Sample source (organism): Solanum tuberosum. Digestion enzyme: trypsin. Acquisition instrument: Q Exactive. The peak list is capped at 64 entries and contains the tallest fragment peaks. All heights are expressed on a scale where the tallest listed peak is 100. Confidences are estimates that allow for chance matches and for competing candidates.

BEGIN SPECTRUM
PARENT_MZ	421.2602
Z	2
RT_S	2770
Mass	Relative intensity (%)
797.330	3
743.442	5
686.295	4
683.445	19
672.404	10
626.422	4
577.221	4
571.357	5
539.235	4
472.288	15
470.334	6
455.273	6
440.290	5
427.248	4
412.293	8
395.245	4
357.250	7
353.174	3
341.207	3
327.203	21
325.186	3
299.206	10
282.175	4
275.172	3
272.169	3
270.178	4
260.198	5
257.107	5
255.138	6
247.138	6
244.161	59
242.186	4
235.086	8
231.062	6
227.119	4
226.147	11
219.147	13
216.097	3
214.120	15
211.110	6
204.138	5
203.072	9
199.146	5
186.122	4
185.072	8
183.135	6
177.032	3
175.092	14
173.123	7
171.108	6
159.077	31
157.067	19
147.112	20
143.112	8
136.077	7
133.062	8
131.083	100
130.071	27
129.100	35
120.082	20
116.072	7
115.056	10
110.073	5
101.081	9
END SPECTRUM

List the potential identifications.
1. SAGGVLLPK: 0.99

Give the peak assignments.
y1: 147.112
y2: 244.161
y3: 357.250
y4: 470.334
y6: 626.422
y7: 683.445
b2: 159.077
b3: 216.097
a2: 131.083
int(GGV): 214.120
int(GVL): 270.178
int(GGVL): 327.203

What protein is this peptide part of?
Uncharacterized protein (KY290_002110, A0ABQ7WP49), residues 67 to 75.